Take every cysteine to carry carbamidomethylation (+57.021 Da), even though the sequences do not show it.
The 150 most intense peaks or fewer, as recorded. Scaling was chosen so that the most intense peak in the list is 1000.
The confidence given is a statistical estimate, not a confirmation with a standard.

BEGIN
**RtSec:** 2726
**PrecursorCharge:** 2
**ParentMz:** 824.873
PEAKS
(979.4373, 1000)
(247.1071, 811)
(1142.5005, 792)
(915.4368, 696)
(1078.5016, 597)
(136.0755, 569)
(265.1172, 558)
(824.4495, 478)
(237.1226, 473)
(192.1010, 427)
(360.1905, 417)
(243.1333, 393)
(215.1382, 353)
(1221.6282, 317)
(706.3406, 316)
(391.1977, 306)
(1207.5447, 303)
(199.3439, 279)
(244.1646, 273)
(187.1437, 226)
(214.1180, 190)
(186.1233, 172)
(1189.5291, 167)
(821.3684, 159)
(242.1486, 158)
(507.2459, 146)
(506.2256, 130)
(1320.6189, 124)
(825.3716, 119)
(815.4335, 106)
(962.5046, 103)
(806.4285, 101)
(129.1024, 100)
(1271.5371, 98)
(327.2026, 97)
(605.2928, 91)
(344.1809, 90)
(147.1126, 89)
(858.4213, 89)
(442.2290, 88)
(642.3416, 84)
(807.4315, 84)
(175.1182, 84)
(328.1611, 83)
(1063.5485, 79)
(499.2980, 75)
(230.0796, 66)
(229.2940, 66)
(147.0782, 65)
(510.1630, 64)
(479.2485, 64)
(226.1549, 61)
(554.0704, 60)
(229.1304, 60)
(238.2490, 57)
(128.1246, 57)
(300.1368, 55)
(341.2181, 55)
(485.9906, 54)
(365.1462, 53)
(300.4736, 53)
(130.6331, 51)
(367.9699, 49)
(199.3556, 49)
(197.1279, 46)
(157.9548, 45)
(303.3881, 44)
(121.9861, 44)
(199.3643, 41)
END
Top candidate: YTLEYGTDTVDM(+15.99)PK (99%)
Modifications: oxidation on M12; Backbone bonds with an ion: 11 of 13; From protein: Adenine phosphoribosyltransferase (G4VQJ4); Residues: 106-119; Organism: Schistosoma mansoni; Residues the ladder does not order: Y1-T2, G6-T7
Identified fragments:
129.1024,y1-18
136.0755,immonium Y
147.1126,y1
187.1437,internal-TL-28
197.1279,internal-TL-18
215.1382,internal-TL
226.1549,y2-18
237.1226,a2
243.1333,internal-LE
244.1646,y2
247.1071,b2-18
265.1172,b2
327.2026,y3-64
344.1809,internal-TLE
360.1905,b3-18
391.1977,y3
442.2290,y4-64
479.2485,a4
506.2256,y4
507.2459,b4
605.2928,y5
642.3416,y6-64
706.3406,y6
821.3684,y7
858.4213,y8-64
915.4368,y9-64
979.4373,y9
1078.5016,y10-64
1142.5005,y10
1207.5447,y11-64
1271.5371,y11
1320.6189,y12-64

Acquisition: Species of origin: Schistosoma mansoni. Proteolysis was carried out with trypsin. MS instrument: Q Exactive HF.